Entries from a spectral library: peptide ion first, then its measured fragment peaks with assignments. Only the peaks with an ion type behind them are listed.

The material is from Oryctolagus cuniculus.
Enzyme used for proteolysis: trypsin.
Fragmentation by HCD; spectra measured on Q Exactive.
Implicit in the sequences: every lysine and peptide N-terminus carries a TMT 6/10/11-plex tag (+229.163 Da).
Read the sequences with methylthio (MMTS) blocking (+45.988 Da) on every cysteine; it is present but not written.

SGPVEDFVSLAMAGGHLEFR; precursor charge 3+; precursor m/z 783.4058
814.414 : 100.00% b6
120.081 : 94.58% Imm-F
570.343 : 33.35% b4
886.449 : 25.20% y8
961.482 : 22.20% b7
1288.642 : 21.81% y12
1017.493 : 19.78% y9
252.109 : 19.63% internal GGH
1129.565 : 19.43% b9-H2O
699.387 : 18.36% b5
1088.525 : 17.13% y10
110.072 : 13.84% Imm-H
322.187 : 12.16% y2
104.053 : 9.77% Imm-M
175.119 : 9.77% y1
374.224 : 8.67% b2
ID confidence: 99%

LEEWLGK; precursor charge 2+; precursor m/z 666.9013
230.170 : 100.00% whole tag
433.297 : 33.31% y2
376.275 : 30.16% y1
601.339 : 23.62% b3
315.259 : 18.25% a1
343.254 : 15.00% b1
900.498 : 14.83% b5
546.381 : 14.12% y3
472.296 : 13.80% b2
787.417 : 11.62% b4
732.459 : 10.74% y4
445.170 : 6.95% internal EEW
ID confidence: 99%

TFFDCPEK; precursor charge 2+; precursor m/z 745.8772
230.170 : 100.00% whole tag
740.378 : 56.59% b4
602.371 : 52.68% y3
331.218 : 40.70% b1
376.275 : 37.90% y1
751.367 : 28.16% y4
478.285 : 27.19% b2
303.223 : 14.95% a1
597.359 : 12.85% a3
866.390 : 10.23% y5
120.081 : 10.18% Imm-F
625.352 : 9.29% b3
ID confidence: 99%

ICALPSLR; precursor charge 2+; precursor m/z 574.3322
230.170 : 100.00% whole tag
175.119 : 84.42% y1
563.288 : 62.62% b3
676.372 : 61.63% b4
455.261 : 39.16% y4-NH3
805.406 : 37.76% y7
315.259 : 37.59% a1
343.254 : 28.74% b1
492.251 : 24.72% b2
158.092 : 22.14% y1-NH3
472.288 : 17.79% y4
535.293 : 14.59% a3
271.176 : 13.60% y2-NH3
860.457 : 13.57% b6
185.092 : 13.25% internal PS
167.081 : 12.31% internal PS-H2O
648.377 : 10.70% a4
280.166 : 9.93% internal LPS-H2O
842.446 : 9.22% b6-H2O
358.209 : 9.09% y3-NH3
112.087 : 8.40% Imm-R-NH3
656.410 : 7.68% y6
157.097 : 7.09% internal PS-CO
221.041 : 6.90% internal CA
585.370 : 6.68% y5
298.176 : 6.58% internal LPS
288.203 : 5.75% y2
334.125 : 5.44% internal CAL
173.128 : 5.26% internal SL-CO
201.123 : 5.09% internal SL
568.347 : 3.94% y5-NH3
565.324 : 3.56% p-H2O 2+
157.108 : 3.46% y1-H2O
832.457 : 2.98% a6
773.423 : 2.03% b5
464.257 : 1.82% a2
375.236 : 1.55% y3
ID confidence: 99%